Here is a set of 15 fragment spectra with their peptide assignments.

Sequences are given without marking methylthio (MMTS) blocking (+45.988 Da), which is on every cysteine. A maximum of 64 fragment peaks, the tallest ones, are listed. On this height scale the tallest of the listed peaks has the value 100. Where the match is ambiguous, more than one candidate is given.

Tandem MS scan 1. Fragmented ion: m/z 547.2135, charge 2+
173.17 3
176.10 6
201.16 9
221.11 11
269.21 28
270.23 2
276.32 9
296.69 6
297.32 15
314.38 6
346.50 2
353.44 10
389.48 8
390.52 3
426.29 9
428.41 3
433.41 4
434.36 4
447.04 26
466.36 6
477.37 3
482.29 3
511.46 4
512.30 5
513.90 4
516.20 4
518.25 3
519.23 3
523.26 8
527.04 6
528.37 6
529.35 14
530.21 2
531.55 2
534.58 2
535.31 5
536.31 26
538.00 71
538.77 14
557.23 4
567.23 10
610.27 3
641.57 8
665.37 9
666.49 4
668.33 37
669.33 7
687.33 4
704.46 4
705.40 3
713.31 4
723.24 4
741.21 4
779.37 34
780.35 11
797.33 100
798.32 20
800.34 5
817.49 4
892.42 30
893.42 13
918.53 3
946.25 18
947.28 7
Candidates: {"FCETTIGCK": "firm, 99%"}
Explained peaks: 269.21: a2, 297.32: b2, 426.29: b3, 466.36: y4, 527.04: b4, 538.00: prec-H2O^2+, 567.23: y5, 610.27: b5-H2O, 668.33: y6, 669.33: y6 iso1, 723.24: b6-H2O, 741.21: b6, 797.33: y7, 946.25: y8

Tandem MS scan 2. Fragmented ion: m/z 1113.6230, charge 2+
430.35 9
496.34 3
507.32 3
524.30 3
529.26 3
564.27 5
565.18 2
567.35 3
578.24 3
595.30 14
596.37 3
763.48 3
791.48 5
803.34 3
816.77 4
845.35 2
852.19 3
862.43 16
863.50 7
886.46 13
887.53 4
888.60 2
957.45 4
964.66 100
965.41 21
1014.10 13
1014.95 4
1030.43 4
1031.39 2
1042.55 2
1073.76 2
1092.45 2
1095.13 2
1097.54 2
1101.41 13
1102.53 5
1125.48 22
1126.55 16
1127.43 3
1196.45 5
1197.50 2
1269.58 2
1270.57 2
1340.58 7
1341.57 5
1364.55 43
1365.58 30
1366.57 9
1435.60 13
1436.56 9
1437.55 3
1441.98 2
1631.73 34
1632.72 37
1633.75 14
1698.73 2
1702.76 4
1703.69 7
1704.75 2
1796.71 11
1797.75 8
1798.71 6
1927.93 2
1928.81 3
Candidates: {"AQVPGAAPVAPAAPAAPIFVPTGR": "firm, 99%"}
Explained peaks: 430.35: y4, 496.34: a6, 524.30: b6, 529.26: y5, 567.35: a7, 578.24: b7-NH3, 595.30: b7, 596.37: b7 iso1, 763.48: a9, 791.48: b9, 845.35: b10-NH3, 862.43: b10, 863.50: b10 iso1, 886.46: y8, 957.45: y9, 964.66: y21^2+, 1014.10: y22^2+, 1030.43: b12, 1031.39: b12 iso1, 1101.41: b13, 1102.53: b13 iso1, 1125.48: y11, 1126.55: y11 iso1, 1196.45: y12, 1197.50: y12 iso1, 1269.58: b15, 1340.58: b16, 1341.57: b16 iso1, 1364.55: y14, 1365.58: y14 iso1, 1435.60: y15, 1436.56: y15 iso1, 1631.73: y17, 1632.72: y17 iso1, 1702.76: y18, 1796.71: b20, 1797.75: b20 iso1, 1927.93: y21

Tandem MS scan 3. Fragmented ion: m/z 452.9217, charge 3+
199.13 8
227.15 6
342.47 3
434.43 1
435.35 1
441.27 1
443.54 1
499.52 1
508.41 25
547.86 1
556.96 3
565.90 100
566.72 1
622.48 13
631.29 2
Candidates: {"LLDPSTVSHLFK": "good, 90%"}
Explained peaks: 199.13: a2, 227.15: b2, 342.47: b3, 508.41: y9^2+, 556.96: y10-H2O^2+, 565.90: y10^2+, 622.48: y11^2+

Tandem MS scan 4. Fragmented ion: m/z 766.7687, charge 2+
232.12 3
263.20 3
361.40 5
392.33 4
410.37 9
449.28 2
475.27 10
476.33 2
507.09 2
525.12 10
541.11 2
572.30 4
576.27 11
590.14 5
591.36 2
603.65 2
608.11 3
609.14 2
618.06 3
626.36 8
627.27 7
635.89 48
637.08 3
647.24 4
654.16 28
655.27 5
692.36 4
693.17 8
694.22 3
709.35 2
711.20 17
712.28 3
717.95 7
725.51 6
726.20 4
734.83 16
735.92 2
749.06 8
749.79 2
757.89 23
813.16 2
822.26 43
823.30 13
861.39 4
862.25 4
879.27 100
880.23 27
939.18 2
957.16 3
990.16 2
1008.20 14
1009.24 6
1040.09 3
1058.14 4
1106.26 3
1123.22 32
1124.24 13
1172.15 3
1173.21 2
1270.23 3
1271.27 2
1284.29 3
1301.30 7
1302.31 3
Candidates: {"CLM[+15.9949]DEGPCTNEGR": "firm, 99%"}
Explained peaks: 232.12: y2, 263.20: b2, 410.37: b3, 475.27: y4, 476.33: y4 iso1, 507.09: b4-H2O, 525.12: b4, 576.27: y5, 626.36: a5, 635.89: y11^2+, 654.16: b5, 655.27: b5 iso1, 692.36: y12^2+, 693.17: b6-H2O, 694.22: b6-H2O iso1, 711.20: b6, 712.28: b6 iso1, 757.89: prec-H2O^2+, 822.26: y7, 823.30: y7 iso1, 861.39: y8-H2O, 862.25: y8-NH3, 879.27: y8, 880.23: y8 iso1, 939.18: b8-H2O, 957.16: b8, 1008.20: y9, 1009.24: y9 iso1, 1058.14: b9, 1123.22: y10, 1124.24: y10 iso1, 1172.15: b10, 1173.21: b10 iso1, 1284.29: b11-NH3, 1301.30: b11, 1302.31: b11 iso1

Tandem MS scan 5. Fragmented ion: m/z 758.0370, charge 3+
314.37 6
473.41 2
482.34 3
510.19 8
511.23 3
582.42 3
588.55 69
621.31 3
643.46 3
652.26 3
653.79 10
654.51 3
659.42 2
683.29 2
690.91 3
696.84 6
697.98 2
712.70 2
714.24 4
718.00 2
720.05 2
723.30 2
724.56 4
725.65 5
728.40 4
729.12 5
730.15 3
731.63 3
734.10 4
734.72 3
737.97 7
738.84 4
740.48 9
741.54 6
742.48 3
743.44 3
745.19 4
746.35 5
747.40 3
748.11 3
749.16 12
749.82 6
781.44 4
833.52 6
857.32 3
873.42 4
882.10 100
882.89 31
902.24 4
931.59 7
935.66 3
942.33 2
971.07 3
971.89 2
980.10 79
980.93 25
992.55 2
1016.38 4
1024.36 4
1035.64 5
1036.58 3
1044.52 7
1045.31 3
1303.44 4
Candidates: {"SPEPVPPSSAAYFATSSHAVGGR": "good, 90%"}
Explained peaks: 510.19: b5, 511.23: b5 iso1, 588.55: y18^3+, 683.29: y7, 833.52: y17^2+, 882.10: y18^2+, 942.33: y10, 980.10: y20^2+, 1044.52: y21^2+

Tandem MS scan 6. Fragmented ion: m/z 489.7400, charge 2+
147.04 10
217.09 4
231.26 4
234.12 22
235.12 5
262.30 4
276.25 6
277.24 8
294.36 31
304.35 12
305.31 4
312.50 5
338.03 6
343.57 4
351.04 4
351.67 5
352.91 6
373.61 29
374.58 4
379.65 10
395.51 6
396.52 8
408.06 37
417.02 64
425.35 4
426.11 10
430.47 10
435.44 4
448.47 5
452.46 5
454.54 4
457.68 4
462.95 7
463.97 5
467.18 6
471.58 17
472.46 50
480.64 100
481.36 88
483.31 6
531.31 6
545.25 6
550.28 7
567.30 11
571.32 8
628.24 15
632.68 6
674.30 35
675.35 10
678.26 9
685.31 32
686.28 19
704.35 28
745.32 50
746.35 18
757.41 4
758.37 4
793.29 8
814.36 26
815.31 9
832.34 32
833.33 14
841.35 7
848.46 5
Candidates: {"HRGPPEASQ": "firm, 99%"}
Explained peaks: 147.04: y1, 217.09: y2-NH3, 234.12: y2, 276.25: b2-H2O, 277.24: b2-NH3, 351.04: b3, 480.64: prec-H2O^2+, 531.31: y5, 545.25: b5, 628.24: y6, 674.30: b6, 675.35: b6 iso1, 685.31: y7, 686.28: y7 iso1, 745.32: b7, 746.35: b7 iso1, 814.36: b8-H2O, 832.34: b8, 833.33: b8 iso1, 841.35: y8

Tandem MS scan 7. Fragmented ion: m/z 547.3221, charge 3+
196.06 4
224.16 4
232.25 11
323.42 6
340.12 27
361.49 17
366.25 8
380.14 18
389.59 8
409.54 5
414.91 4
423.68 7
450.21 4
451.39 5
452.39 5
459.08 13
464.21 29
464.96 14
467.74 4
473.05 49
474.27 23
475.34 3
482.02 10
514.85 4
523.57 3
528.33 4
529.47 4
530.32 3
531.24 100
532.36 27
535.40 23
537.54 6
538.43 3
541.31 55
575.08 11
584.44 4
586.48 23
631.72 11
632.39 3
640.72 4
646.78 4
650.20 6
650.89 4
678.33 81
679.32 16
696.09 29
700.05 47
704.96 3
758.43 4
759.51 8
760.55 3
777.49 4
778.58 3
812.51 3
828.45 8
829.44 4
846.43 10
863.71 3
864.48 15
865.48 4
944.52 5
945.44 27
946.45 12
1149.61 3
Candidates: {"QLVKPPISVFGLEGR": "firm, 99%"}
Explained peaks: 224.16: b2-H2O, 232.25: y2, 451.39: b4-H2O, 473.05: b9-H2O^2+, 482.02: b9^2+, 531.24: y5, 532.36: y5 iso1, 541.31: prec-H2O^3+, 575.08: b11-H2O^2+, 586.48: y11^2+, 678.33: y6, 679.32: y6 iso1, 696.09: b13-H2O^2+, 700.05: y13^2+, 704.96: b13^2+, 759.51: b7-NH3 or y7-H2O, 777.49: y7, 846.43: y8-H2O or b8-NH3, 863.71: b8, 864.48: y8, 865.48: y8 iso1

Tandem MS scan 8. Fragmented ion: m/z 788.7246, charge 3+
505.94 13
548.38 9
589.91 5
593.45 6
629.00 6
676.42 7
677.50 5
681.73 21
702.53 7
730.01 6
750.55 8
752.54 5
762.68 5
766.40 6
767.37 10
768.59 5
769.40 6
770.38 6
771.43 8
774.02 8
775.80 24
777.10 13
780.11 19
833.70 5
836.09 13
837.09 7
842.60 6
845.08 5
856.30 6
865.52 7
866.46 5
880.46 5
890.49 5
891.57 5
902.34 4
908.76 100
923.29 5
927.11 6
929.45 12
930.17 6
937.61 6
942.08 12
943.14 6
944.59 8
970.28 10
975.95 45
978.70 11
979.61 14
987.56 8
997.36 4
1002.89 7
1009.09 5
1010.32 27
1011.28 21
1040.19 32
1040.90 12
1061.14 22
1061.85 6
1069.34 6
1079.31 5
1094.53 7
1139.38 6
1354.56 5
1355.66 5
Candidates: {"TAIPIANAITQMEPFDEMFPK": "good, 90%"}
Explained peaks: 505.94: y8^2+, 750.55: y12^2+, 752.54: b8, 766.40: y6, 842.60: y14^2+, 865.52: b9, 866.46: b9 iso1, 978.70: b18-H2O^2+, 987.56: b18^2+, 1010.32: y8, 1011.28: y8 iso1, 1040.19: y18^2+, 1061.14: b19^2+, 1094.53: b11, 1139.38: y9, 1354.56: b13

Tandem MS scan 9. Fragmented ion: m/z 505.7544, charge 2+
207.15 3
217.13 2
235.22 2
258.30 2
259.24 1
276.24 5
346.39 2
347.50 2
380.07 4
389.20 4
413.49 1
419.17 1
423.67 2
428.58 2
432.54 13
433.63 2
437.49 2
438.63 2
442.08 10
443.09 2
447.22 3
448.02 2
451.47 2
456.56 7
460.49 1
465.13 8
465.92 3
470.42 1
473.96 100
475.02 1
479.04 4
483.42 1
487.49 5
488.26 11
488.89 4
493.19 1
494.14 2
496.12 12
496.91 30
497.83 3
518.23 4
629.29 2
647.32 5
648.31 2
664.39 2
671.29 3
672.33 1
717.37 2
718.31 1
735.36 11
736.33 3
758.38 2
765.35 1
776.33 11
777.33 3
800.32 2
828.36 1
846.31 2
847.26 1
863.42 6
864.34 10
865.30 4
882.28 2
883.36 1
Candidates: {"M[+15.9949]QAM[+15.9949]KLEK": "firm, 99%"}
Explained peaks: 389.20: y3, 432.54: y7^2+ or b7^2+, 494.14: b4, 496.91: prec-H2O^2+, 647.32: y5-NH3, 648.31: y5-NH3 iso1, 664.39: y5, 735.36: y6 or b6, 863.42: y7, 864.34: b7, 865.30: b7 iso1

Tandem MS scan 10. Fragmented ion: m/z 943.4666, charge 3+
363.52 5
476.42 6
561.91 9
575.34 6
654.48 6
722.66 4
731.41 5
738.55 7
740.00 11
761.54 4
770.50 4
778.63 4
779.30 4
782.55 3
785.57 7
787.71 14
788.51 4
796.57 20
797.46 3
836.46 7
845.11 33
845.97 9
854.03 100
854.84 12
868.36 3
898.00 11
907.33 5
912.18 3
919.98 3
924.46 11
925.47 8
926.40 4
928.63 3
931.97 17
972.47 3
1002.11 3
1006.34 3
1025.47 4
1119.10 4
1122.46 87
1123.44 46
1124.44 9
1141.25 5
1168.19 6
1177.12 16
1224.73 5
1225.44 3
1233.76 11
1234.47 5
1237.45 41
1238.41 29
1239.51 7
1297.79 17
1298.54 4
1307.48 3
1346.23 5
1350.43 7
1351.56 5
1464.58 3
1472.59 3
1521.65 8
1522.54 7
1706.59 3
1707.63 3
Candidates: {"HPAKDWGDVSTLGNLDPTGEYVISTR": "firm, 99%"}
Explained peaks: 561.91: y10^2+, 575.34: y5, 740.00: b14^2+, 761.54: y14^2+, 787.71: b15-H2O^2+ or b15-NH3^2+, 796.57: b15^2+, 845.11: b16-H2O^2+, 854.03: b16^2+, 868.36: y16^2+, 898.00: y25^3+, 912.18: y17^2+, 924.46: y8, 925.47: y8 iso1, 972.47: b19-H2O^2+, 1006.34: b9, 1025.47: y9, 1122.46: y10, 1123.44: y10 iso1, 1177.12: b22^2+, 1233.76: b23^2+, 1237.45: y11, 1238.41: y11 iso1, 1297.79: y24^2+, 1307.48: b12, 1346.23: y25^2+, 1350.43: y12, 1351.56: y12 iso1, 1464.58: y13, 1521.65: y14, 1522.54: y14 iso1, 1706.59: b16, 1707.63: b16 iso1

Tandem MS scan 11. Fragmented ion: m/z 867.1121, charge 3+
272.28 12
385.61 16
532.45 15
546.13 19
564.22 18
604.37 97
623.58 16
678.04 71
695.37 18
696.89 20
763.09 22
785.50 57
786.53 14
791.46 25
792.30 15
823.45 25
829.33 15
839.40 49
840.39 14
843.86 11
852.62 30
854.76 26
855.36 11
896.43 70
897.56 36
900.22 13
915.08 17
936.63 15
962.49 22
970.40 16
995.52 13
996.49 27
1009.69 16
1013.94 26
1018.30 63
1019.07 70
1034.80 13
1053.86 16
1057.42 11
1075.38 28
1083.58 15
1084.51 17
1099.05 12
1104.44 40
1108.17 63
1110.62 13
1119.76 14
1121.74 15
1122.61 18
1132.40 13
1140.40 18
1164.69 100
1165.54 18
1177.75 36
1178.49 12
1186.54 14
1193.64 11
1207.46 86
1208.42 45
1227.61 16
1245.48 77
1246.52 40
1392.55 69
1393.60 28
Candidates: {"TLFAMPETAIGLFPDVGGSYFLPR": "firm, 99%"}
Explained peaks: 546.13: b5-H2O, 564.22: b5, 604.37: y11^2+, 678.04: y12^2+, 695.37: y5, 696.89: b13^2+, 763.09: y14^2+, 839.40: y7, 840.39: y7 iso1, 852.62: b16^2+, 854.76: y16^2+, 896.43: y8, 897.56: y8 iso1, 970.40: y18^2+, 995.52: y9, 1018.30: y19^2+, 1057.42: b10-H2O, 1075.38: b10, 1099.05: b21-H2O^2+, 1104.44: a11, 1108.17: b21^2+, 1119.76: y21^2+, 1132.40: b11, 1164.69: b22^2+, 1207.46: y11, 1208.42: y11 iso1, 1245.48: b12, 1246.52: b12 iso1, 1392.55: b13, 1393.60: b13 iso1

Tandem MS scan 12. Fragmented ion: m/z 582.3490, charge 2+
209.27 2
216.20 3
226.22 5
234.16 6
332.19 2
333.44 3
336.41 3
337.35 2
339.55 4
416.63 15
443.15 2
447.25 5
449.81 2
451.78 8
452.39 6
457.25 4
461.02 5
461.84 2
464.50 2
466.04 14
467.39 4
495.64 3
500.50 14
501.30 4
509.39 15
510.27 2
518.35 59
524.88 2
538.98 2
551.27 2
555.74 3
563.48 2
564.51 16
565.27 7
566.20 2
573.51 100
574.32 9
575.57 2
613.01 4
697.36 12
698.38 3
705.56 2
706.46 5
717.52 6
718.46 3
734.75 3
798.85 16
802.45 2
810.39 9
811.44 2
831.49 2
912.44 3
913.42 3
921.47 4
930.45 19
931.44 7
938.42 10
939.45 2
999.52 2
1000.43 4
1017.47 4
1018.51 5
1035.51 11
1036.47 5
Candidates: {"KPQILHNVSK": "firm, 99%"}
Explained peaks: 216.20: y2-H2O, 226.22: b2, 234.16: y2, 447.25: y4, 466.04: b8^2+, 467.39: b4, 509.39: b9^2+ or y9-H2O^2+, 518.35: y9^2+, 573.51: prec-H2O^2+, 697.36: y6, 698.38: y6 iso1, 717.52: b6, 718.46: b6 iso1, 810.39: y7, 811.44: y7 iso1, 831.49: b7, 912.44: b8-H2O, 921.47: y8-NH3, 930.45: b8, 931.44: b8 iso1, 938.42: y8, 939.45: y8 iso1, 999.52: b9-H2O, 1000.43: b9-NH3, 1018.51: y9-NH3, 1035.51: y9, 1036.47: y9 iso1

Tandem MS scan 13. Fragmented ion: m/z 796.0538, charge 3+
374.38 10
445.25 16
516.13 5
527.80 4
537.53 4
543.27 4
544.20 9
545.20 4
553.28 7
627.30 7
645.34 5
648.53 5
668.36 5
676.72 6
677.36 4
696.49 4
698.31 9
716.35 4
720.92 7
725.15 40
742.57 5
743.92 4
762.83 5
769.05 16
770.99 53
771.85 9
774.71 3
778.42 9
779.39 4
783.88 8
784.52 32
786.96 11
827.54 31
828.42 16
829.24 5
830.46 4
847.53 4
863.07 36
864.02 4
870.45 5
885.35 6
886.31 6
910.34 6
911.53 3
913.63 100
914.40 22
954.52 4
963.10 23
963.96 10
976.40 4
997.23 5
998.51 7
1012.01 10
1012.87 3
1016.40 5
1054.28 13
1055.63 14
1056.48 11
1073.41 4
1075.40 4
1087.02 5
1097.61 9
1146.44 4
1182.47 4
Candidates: {"QM[+15.9949]DAVTAIGMGLQGSLEDQLHR": "firm, 99%"}
Explained peaks: 543.27: b5-H2O, 544.20: b5-NH3, 545.20: b5-NH3 iso1, 553.28: y4, 645.34: b6-NH3, 648.53: y11^2+, 668.36: y5, 716.35: b7-NH3, 742.57: y13^2+, 770.99: y14^2+, 827.54: y15^2+, 863.07: y16^2+, 910.34: y7, 911.53: y7 iso1, 913.63: y17^2+, 963.10: y18^2+, 998.51: y19^2+, 1054.28: y9, 1097.61: b21-H2O^2+, 1182.47: y10

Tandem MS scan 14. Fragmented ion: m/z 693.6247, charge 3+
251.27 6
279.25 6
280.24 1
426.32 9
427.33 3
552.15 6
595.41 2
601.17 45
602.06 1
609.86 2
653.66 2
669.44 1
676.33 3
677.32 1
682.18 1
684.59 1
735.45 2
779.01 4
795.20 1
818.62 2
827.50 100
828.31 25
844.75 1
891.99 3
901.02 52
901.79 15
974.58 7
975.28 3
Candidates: {"MFFPSGNAEEFCDHVFR": "good, 90%"}
Explained peaks: 251.27: a2, 279.25: b2, 426.32: b3, 427.33: b3 iso1, 552.15: y14^3+, 601.17: y15^3+, 779.01: y13^2+, 827.50: y14^2+, 891.99: y15-H2O^2+, 901.02: y15^2+, 974.58: y16^2+

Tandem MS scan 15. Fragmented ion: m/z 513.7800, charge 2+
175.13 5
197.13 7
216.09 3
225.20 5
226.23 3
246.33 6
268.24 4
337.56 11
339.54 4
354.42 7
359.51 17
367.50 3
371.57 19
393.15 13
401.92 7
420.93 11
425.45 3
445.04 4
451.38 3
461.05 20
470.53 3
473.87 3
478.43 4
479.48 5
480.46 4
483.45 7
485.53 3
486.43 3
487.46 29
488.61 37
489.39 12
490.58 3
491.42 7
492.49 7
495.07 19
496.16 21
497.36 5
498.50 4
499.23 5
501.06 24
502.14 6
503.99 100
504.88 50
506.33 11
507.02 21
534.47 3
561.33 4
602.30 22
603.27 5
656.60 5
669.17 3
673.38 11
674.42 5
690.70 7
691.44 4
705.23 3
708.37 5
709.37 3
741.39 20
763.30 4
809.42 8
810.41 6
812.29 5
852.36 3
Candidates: {"[-17.0265]-QIEADKLAR": "firm, 99%"}
Explained peaks: 175.13: y1, 225.20: b2, 246.33: y2, 337.56: y6^2+, 354.42: b3, 359.51: y3, 425.45: b4, 487.46: y4, 602.30: y5, 603.27: y5 iso1, 673.38: y6, 674.42: y6 iso1

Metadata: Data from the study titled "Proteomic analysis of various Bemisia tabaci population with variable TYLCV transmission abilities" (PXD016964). Biological source: Bemisia tabaci. Recorded for this sample: material: whole adult insects; medium: cotton seedlings. The proteins underwent trypsin digestion. MS/MS acquired on LTQ Orbitrap Velos. Low-resolution MS/MS; allow 0.5 m/z on fragment masses.